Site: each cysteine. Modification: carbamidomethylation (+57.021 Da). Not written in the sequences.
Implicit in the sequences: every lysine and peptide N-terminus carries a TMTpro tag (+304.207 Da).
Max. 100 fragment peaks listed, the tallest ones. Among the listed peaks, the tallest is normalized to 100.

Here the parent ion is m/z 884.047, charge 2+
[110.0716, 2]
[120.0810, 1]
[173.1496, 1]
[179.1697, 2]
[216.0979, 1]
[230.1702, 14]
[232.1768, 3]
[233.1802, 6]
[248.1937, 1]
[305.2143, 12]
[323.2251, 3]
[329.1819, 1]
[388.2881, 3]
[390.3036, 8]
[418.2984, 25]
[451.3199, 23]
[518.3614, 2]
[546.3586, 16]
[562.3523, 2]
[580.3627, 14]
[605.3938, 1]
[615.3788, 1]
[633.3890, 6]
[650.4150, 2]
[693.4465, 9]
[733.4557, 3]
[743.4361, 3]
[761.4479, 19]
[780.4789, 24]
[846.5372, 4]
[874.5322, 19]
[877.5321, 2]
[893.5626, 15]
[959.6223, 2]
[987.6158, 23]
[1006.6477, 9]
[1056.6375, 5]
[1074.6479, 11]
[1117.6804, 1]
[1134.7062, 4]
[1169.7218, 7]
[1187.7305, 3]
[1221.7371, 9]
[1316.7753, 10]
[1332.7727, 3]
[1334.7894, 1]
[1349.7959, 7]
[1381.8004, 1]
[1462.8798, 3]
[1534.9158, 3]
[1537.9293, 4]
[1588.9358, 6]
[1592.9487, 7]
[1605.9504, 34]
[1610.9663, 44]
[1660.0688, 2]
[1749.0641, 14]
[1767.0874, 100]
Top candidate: LQSQLLSLEK, 60% / LQSQLLSIEK, 40%
Leucine and isoleucine cannot be told apart here.
Assigned peaks under the best match: 216.0979 [QS internal], 305.2143 [cleaved tag], 329.1819 [SQL internal], 390.3036 [a1], 418.2984 [b1], 451.3199 [y1], 518.3614 [a2], 546.3586 [b2], 562.3523 [y2-H2O], 580.3627 [y2], 605.3938 [a3], 615.3788 [b3-H2O], 633.3890 [b3], 693.4465 [y3], 733.4557 [a4], 743.4361 [b4-H2O], 761.4479 [b4], 780.4789 [y4], 846.5372 [a5], 874.5322 [b5], 893.5626 [y5], 959.6223 [a6], 987.6158 [b6], 1006.6477 [y6], 1056.6375 [b7-H2O], 1074.6479 [b7], 1117.6804 [y7-NH3], 1134.7062 [y7], 1169.7218 [b8-H2O], 1187.7305 [b8], 1221.7371 [y8], 1316.7753 [b9], 1332.7727 [y9-NH3], 1349.7959 [y9], 1767.0874 [precursor]

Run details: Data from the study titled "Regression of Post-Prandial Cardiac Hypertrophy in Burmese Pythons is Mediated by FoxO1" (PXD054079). Taxon: Python bivittatus. Recorded for this sample: material: heart ventricle tissue; mixed: pooled feeding timepoints (TMT multiplex). The proteins were cleaved with trypsin. The spectra were recorded on Q Exactive HF-X. Fragment peaks have been charge-reduced to 1+ wherever their charge could be determined.